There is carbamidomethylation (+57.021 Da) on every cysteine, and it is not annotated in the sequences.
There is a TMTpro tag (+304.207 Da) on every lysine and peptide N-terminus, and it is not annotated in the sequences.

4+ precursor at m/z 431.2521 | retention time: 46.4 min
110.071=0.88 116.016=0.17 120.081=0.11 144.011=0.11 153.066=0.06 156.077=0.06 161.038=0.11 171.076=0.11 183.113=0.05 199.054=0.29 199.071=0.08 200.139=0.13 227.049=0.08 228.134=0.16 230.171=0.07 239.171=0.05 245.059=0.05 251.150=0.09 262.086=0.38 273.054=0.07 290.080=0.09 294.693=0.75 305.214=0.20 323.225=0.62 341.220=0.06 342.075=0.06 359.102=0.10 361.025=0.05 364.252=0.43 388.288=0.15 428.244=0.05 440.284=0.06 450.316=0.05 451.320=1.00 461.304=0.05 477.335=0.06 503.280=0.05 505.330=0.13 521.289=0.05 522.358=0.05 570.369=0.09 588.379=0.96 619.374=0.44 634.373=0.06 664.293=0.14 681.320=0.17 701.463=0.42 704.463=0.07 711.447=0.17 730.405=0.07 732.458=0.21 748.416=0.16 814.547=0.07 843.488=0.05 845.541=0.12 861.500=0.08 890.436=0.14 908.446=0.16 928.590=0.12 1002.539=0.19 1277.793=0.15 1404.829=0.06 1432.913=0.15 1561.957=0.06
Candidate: CESLNILHK, firm
Elemental formula: C63[13C]14H130N16[15N]4O21S
Share of listed intensity explained: 48%
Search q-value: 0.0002
From protein: NACHT and WD repeat domain containing 2 (Nwd2, A0A0G2JZT1)
Residues: 403-411
Neutral mass: 1720.979 Da
Stretches of unproven order: C1-S3
Annotated peaks: y1 (451.320), y2 (588.379), imm. H (110.071), y2^2 (294.693), y3 (701.463), cleaved tag (305.214), b3 (681.320), b5 (908.446), internal LN (228.134), b5-H2O (890.436), internal LN-CO (200.139), y5 (928.590), y2-H2O (570.369), internal LH (251.150), prec^2 (861.500), y4 (814.547), internal LNI (341.220)

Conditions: The biological material was derived from Rattus norvegicus. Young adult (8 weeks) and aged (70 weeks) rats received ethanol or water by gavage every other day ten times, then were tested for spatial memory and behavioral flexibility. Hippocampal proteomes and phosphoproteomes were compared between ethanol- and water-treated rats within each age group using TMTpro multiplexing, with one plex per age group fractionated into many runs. Sample details: material: hippocampus; time: young adult (8 weeks old at start); tmt mix: ethanol gavage and water gavage rats; fraction: 10. The proteins were cleaved with trypsin. The instrument in this experiment was Q Exactive HF.